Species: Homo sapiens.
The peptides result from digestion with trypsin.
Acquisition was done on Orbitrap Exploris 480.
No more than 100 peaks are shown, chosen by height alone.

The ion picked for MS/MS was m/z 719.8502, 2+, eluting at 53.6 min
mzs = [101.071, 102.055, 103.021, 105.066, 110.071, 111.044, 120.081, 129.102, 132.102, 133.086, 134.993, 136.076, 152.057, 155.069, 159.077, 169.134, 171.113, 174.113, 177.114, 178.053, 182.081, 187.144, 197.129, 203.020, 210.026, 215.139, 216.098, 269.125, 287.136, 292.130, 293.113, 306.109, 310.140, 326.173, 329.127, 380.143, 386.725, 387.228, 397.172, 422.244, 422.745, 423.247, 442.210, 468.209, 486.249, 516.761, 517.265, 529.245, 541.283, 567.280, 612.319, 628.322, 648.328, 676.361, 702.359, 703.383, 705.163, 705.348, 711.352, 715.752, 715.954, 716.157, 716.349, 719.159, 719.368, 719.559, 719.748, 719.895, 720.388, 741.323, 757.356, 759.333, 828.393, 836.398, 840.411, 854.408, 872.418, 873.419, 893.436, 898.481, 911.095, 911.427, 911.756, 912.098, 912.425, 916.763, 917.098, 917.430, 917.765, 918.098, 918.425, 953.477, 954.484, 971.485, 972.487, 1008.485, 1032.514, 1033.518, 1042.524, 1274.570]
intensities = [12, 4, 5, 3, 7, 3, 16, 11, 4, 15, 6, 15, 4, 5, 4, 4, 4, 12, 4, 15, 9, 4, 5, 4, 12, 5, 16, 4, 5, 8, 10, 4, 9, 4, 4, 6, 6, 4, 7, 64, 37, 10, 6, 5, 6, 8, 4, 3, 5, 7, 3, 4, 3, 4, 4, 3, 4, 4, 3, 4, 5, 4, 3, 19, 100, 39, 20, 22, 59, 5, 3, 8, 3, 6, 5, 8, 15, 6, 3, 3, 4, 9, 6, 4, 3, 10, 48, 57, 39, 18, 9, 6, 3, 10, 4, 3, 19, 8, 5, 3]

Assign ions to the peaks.
182.08 is y1 +Y, 310.14 is y2 +Q, 397.17 is y3 +S, 468.21 is y4 +A, 567.28 is y5 +V, 911.43 is y8 +C[Carbamidomethyl]AL, 1008.49 is y9 +P, 215.14 is b2 +LT, 759.33 is b7, 872.42 is b8 +L, 971.49 is b9 +V, 1042.52 is b10 +A, 292.13 is y2-18, 293.11 is y2-17, 380.14 is y3-17, 197.13 is b2-18, 326.17 is b3-18, 741.32 is b7-18, 854.41 is b8-18, 953.48 is b9-18, 187.14 is a2, 269.13 is internal ASQ-18, 287.14 is internal ASQ, 329.13 is internal PC[Carbamidomethyl]A, 442.21 is internal PC[Carbamidomethyl]AL, 541.28 is internal PC[Carbamidomethyl]ALV, 612.32 is internal PC[Carbamidomethyl]ALVA, 101.07 is Imm-Q, 102.06 is Imm-E, 136.08 is Imm-Y, 873.42 is b8 13C, 912.43 is y8 13C, 954.48 is b9-18 13C, 972.49 is b9 13C

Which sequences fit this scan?
1) LTESPC[Carbamidomethyl]ALVASQY	near certain, 99%

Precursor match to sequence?
m/z (calc) = 719.8478; error = +3.4 ppm.

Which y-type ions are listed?
y1, y2, y3, y4, y5, y8 and y9.